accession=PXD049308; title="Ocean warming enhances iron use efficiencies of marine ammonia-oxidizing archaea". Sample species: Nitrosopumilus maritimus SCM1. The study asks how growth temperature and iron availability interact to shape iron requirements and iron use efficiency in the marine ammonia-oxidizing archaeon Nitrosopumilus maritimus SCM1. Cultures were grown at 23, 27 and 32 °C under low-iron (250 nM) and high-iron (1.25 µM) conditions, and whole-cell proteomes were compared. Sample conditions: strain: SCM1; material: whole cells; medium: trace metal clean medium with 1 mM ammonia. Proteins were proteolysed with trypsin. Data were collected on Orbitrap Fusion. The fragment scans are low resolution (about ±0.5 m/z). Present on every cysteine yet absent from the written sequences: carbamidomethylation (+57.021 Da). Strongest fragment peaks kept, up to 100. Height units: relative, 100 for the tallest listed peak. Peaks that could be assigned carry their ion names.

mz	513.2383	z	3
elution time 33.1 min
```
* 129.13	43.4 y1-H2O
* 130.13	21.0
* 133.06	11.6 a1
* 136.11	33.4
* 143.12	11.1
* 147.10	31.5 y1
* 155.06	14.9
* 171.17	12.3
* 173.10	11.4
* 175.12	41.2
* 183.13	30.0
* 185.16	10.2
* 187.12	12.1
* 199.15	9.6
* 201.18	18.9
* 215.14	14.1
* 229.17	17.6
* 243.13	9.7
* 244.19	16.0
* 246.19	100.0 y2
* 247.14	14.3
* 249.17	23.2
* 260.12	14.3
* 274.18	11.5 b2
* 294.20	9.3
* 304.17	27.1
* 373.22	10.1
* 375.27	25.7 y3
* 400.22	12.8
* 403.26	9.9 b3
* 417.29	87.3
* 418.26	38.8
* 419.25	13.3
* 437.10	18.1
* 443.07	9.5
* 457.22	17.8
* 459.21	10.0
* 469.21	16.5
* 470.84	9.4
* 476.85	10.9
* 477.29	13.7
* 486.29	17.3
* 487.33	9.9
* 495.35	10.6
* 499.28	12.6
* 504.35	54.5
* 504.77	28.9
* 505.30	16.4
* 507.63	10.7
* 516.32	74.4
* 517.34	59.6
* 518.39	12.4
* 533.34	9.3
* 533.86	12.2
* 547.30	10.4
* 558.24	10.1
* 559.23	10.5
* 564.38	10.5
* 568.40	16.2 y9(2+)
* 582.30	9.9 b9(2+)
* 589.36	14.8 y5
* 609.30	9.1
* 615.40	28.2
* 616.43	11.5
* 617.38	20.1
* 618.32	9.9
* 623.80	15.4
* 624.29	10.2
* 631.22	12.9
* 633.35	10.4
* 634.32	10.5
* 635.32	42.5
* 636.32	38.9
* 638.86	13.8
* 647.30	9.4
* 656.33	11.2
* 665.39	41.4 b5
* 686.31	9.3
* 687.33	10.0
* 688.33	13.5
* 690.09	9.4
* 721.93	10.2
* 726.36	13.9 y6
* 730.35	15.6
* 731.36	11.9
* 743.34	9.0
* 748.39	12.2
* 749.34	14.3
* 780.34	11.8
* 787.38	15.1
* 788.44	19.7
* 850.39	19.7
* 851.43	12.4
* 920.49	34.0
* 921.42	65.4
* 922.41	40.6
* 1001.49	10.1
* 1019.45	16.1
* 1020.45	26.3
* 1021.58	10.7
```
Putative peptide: CLEFDFHDVEVK
Assignment confidence: 0.99
Other contenders: none close
Modifications: only the fixed ones; Explained intensity: 17%; Cleavages seen: 8 of 11; From protein: tRNA pseudouridine synthase Pus10 (pus10, A9A215); Position in protein: 370-381; Protein's organism: Nitrosopumilus maritimus; Neutral mass: 1536.693 Da